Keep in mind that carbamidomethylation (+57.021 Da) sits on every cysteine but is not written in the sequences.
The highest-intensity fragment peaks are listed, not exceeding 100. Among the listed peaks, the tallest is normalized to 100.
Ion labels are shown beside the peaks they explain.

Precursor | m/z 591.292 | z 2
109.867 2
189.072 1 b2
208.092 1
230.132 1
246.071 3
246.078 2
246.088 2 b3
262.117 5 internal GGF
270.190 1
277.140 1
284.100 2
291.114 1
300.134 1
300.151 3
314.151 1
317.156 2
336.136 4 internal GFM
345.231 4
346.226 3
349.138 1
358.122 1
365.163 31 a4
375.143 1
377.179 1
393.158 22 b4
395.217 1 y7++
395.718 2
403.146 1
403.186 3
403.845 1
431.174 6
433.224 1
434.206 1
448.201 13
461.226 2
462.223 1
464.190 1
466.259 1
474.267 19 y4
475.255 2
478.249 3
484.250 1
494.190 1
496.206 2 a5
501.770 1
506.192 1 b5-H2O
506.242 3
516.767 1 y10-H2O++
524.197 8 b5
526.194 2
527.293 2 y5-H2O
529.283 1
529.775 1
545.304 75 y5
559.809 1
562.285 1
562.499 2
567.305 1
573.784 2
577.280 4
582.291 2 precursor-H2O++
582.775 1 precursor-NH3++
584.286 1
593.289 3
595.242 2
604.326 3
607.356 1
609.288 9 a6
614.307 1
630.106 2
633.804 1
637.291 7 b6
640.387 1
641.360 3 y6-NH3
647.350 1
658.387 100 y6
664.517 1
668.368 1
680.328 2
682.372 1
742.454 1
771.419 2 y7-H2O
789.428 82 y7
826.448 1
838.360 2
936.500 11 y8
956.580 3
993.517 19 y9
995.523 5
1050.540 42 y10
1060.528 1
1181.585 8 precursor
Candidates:
1. MGGFMIAEVAR (confident)
PTMs: none | Intensity explained: 78% | Bond coverage: 7 of 10 | Order taken from the database: E8-R11

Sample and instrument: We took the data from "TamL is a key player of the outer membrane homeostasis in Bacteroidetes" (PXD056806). The specimen is from Flavobacterium johnsoniae. Recorded for this sample: medium: CYE medium. Proteolytic enzyme: trypsin. The experiment used timsTOF Pro as its mass spectrometer.